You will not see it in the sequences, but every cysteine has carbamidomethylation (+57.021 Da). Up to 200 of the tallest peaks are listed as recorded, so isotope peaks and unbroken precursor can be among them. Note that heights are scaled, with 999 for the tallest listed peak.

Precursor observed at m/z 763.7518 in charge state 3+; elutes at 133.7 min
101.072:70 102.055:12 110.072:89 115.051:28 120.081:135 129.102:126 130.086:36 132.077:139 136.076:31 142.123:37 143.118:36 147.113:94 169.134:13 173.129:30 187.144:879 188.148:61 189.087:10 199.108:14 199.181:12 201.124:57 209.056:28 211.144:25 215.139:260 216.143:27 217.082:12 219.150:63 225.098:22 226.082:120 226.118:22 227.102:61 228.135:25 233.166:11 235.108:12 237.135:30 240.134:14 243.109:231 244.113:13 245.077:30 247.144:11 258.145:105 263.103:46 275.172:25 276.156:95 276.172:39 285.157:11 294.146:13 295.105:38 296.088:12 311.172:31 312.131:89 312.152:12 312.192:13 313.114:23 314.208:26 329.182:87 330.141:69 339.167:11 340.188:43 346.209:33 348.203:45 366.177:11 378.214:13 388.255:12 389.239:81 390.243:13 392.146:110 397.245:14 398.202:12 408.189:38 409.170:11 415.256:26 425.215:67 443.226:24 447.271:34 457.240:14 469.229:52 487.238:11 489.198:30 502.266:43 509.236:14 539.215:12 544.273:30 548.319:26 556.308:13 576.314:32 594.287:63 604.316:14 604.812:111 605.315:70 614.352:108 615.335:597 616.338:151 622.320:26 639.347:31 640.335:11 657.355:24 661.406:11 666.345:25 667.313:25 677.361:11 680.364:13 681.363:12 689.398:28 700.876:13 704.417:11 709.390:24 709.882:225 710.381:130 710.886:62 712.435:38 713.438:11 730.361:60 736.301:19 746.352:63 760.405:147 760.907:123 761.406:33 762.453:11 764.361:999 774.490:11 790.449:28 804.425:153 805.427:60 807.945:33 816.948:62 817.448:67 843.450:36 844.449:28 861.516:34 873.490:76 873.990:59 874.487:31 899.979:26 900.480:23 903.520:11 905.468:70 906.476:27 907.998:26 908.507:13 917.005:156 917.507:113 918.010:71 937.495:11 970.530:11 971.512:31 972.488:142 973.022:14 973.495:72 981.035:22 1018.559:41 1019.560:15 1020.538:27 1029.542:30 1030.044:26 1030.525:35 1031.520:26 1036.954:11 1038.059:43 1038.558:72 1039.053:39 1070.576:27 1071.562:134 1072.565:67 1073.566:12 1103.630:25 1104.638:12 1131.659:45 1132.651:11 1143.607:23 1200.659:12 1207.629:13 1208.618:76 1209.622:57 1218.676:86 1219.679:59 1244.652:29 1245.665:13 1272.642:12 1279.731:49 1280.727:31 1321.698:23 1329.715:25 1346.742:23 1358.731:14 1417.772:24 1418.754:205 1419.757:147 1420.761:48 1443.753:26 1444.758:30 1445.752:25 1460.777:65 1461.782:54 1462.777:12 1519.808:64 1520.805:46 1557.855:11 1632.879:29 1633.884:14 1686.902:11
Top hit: TINQSLLTPLHVEIDPEIQ[Deamidated]K [almost certain, 99%]
Modifications: deamidation on Q19
Elemental formula: C102H169N25O34
Calculated mass: 2288.2264 Da
Explained intensity: 63%
From protein: Keratin, type II cytoskeletal 4 (KRT4, P19013)
Protein's organism: Homo sapiens
Neutral mass: 2288.234 Da
Order taken from the database: T1-I2, P16-E17
Ion assignments: [(101.072, "imm. Q"), (102.055, "imm. E"), (110.072, "imm. H"), (129.102, "y1-H2O"), (130.086, "y1-NH3"), (147.113, "y1"), (173.129, "internal SL-CO"), (187.144, "a2"), (188.148, "a2 iso1"), (199.108, "internal TP"), (201.124, "internal SL"), (211.144, "internal PL"), (215.139, "b2"), (216.143, "b2 iso1"), (227.102, "internal PE"), (228.135, "internal IN"), (237.135, "internal HV"), (243.109, "internal NQ"), (244.113, "internal NQ iso1"), (258.145, "y2-H2O"), (276.156, "y2"), (311.172, "b3-H2O"), (312.131, "internal NQS-H2O"), (312.152, "b3-NH3"), (312.192, "internal LTP"), (314.208, "internal SLL"), (329.182, "b3"), (330.141, "internal NQS"), (340.188, "internal PEI"), (348.203, "internal PLH"), (366.177, "internal HVE"), (389.239, "y3"), (390.243, "y3 iso1"), (415.256, "internal SLLT"), (443.226, "internal INQS"), (447.271, "internal PLHV"), (457.240, "b4"), (469.229, "internal PEIQ[Deamidated]"), (544.273, "b5"), (576.314, "internal PLHVE"), (604.812, "y10^2"), (605.315, "y10^2 iso1"), (615.335, "y5"), (616.338, "y5 iso1"), (639.347, "b6-H2O"), (640.335, "b6-NH3"), (657.355, "b6"), (689.398, "internal PLHVEI"), (700.876, "y12-H2O^2"), (709.882, "y12^2"), (710.381, "y12^2 iso1"), (710.886, "y12^2 iso2"), (730.361, "y6"), (760.405, "y13^2"), (760.907, "y13^2 iso1"), (761.406, "y13^2 iso2"), (807.945, "y14-H2O^2"), (816.948, "y14^2"), (817.448, "y14^2 iso1"), (843.450, "y7"), (844.449, "y7 iso1"), (873.490, "y15^2"), (873.990, "y15^2 iso1"), (874.487, "y15^2 iso2"), (907.998, "y16-H2O^2"), (908.507, "y16-H2O^2 iso1"), (917.005, "y16^2"), (917.507, "y16^2 iso1"), (918.010, "y16^2 iso2"), (972.488, "y8"), (973.495, "y8 iso1"), (981.035, "y17^2"), (1029.542, "y18-NH3^2"), (1030.044, "y18-NH3^2 iso1"), (1038.059, "y18^2"), (1038.558, "y18^2 iso1"), (1039.053, "y18^2 iso2"), (1071.562, "y9"), (1072.565, "y9 iso1"), (1073.566, "y9 iso2"), (1208.618, "y10"), (1209.622, "y10 iso1"), (1218.676, "b11"), (1219.679, "b11 iso1"), (1321.698, "y11"), (1418.754, "y12"), (1419.757, "y12 iso1"), (1420.761, "y12 iso2"), (1519.808, "y13"), (1520.805, "y13 iso1"), (1632.879, "y14"), (1633.884, "y14 iso1")]

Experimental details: This sample is of Homo sapiens origin. Experimental condition: material: stimulated saliva; extract: LysC and trypsin digest; method: nano-LC C18 reversed phase, Q Exactive HF, top12 DDA HCD. Fragmentation technique: HCD.